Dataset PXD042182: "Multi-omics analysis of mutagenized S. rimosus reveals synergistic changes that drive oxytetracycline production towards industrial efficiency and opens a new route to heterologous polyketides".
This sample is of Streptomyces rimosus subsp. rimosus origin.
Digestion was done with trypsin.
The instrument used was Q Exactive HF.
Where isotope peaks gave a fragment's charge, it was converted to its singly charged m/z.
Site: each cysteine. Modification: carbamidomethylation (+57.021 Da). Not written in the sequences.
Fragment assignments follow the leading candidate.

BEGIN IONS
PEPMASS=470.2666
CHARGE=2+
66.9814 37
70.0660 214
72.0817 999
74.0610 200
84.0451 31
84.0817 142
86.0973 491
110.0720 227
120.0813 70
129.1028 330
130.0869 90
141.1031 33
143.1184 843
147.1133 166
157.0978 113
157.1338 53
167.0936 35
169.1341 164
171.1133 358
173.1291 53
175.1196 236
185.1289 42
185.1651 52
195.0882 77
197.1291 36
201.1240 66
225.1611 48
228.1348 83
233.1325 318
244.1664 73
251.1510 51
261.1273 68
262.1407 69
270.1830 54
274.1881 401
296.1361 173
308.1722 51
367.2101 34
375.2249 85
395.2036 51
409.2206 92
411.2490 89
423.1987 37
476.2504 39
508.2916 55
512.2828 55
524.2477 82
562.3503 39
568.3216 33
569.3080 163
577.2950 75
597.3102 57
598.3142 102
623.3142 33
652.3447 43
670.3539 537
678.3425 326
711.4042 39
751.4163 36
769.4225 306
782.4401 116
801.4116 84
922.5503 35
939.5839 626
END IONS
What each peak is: 147.1133 y(1) +K; 262.1407 y(2) +D; 375.2249 y(3) +L; 512.2828 y(4) +H; 569.3080 y(5) +G; 670.3539 y(6) +T; 769.4225 y(7) +V; 171.1133 b(2) +GL; 270.1830 b(3) +V; 129.1028 y(1)-H2O; 130.0869 y(1)-NH3; 652.3447 y(6)-H2O; 751.4163 y(7)-H2O; 143.1184 a(2); 167.0936 int GH-CO; 173.1291 int VT-CO; 195.0882 int GH; 201.1240 int VT; 251.1510 int HL; 296.1361 int TGH; 308.1722 int GHL; 395.2036 int VTGH; 409.2206 int TGHL; 423.1987 int GHLD; 72.0817 immonium V; 74.0610 immonium T; 84.0817 immonium K-NH3; 86.0973 immonium L/I; 110.0720 immonium H
ID: GLVTGHLDK
Estimated confidence: near certain, 99%
Monoisotopic mass: 938.5185 Da
Organism: Streptomyces rimosus
Observed mass: 938.519 Da